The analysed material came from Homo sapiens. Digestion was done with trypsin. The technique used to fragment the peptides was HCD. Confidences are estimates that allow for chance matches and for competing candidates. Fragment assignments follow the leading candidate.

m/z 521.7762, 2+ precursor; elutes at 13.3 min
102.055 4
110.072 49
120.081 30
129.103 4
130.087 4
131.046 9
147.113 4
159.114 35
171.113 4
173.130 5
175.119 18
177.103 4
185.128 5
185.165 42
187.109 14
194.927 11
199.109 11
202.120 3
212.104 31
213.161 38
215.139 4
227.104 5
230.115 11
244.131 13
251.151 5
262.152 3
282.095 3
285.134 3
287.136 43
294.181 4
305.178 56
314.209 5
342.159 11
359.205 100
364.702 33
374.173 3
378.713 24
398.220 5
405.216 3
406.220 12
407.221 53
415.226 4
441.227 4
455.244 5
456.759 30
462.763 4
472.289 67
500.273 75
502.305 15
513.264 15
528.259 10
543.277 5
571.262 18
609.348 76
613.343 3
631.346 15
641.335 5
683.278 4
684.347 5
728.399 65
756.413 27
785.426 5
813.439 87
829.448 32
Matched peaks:
110.072	H immonium
120.081	F immonium
131.046	b1
175.119	y1
202.120	a2
212.104	b2-H2O
230.115	b2
251.151	internal-HL
262.152	y2
285.134	internal-FH
287.136	b3
305.178	y5 2+
342.159	internal-GFH
359.205	y3
378.713	y6 2+
398.220	y7-H2O 2+
407.221	y7 2+
441.227	internal-VGFH
455.244	internal-GFHL
456.759	y8 2+
472.289	y4
513.264	parent-NH3 2+
571.262	b5
609.348	y5
684.347	b6
756.413	y6
813.439	y7
Best match: [Carbamyl]-SVGFHLPSR (0.99)
Modifications: carbamylation on the N-terminus | Elemental formula: C46H71N15O13 | Backbone bonds with an ion: 8 of 8 | Protein match: Apolipoprotein B-100 (APOB, P04114) | Location: 1325-1333 | Order not fixed by the main ion series: none